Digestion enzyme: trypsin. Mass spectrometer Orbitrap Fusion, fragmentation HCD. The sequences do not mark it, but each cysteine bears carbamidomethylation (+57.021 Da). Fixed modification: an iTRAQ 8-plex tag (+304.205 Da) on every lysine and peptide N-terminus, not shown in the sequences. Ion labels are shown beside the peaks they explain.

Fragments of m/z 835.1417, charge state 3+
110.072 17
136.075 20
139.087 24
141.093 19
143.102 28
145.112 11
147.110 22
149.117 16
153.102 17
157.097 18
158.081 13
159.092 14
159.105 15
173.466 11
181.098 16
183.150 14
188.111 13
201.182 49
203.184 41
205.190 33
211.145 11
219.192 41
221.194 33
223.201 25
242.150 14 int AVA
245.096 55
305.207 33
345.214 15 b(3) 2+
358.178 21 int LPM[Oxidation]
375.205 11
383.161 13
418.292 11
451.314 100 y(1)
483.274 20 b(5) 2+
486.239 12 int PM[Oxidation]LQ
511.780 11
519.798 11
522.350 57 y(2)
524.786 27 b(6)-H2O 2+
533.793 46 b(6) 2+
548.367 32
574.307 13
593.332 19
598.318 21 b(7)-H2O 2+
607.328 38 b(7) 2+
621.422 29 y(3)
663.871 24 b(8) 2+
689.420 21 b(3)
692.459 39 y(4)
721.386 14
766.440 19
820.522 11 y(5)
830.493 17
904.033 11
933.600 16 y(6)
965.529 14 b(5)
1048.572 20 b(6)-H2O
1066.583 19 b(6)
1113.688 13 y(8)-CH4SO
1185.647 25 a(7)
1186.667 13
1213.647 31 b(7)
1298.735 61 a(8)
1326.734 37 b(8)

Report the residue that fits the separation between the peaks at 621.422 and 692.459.
Difference 71.037, in line with alanine (A) (residue mass 71.037).

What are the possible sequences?
1. RIDFETFLPM[Oxidation]LQAVAK: almost certain

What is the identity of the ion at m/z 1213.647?
m/z 1213.647: b(7), the first 7 residues (RIDFETF), charge 1+.

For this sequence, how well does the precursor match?
Theoretical m/z 835.1449; mass error -3.9 ppm.

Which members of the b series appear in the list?
b3, b5, b6, b7 and b8.